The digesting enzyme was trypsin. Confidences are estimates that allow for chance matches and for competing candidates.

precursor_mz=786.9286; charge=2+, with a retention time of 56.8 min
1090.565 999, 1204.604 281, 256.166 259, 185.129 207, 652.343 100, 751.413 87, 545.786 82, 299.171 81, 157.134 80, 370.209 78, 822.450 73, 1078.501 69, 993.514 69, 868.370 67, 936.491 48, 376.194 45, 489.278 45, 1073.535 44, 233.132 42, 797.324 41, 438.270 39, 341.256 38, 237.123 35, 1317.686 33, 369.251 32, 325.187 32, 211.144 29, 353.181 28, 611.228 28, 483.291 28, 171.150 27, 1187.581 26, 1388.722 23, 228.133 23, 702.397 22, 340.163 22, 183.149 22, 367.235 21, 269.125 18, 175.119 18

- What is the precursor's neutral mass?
  First m/z − 1.00728, then × 2: 1571.843 Da.

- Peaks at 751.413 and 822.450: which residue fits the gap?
  The residue matching the gap of 71.037 is alanine (A), residue mass 71.037.

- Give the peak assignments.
  - y1, 175.119
- y3, 376.194
- y4, 489.278
- y5, 652.343
- y8, 936.491
- y9, 993.514
- y10, 1090.565
- y10++, 545.786
- y11, 1204.604
- y12, 1317.686
- y13, 1388.722
- b2, 185.129
- b3, 256.166
- b4, 369.251
- b5, 483.291
- b8, 751.413
- b9, 822.450
- y10-NH3, 1073.535
- y11-NH3, 1187.581
- a2, 157.134
- a4, 341.256
- internal LN, 228.133
- internal NPG, 269.125
- internal ALN, 299.171
- internal LNP, 325.187
- internal PGNA, 340.163

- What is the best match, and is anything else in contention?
  - ALALNPGNAVYLSNR	near certain, 99%

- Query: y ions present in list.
  y1, y3, y4, y5, y8, y9, y10, y11, y12 and y13.

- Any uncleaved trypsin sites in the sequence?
  None.

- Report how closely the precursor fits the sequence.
  Calculated m/z: 786.9283; error: +0.4 ppm.

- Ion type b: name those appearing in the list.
  b2, b3, b4, b5, b8 and b9.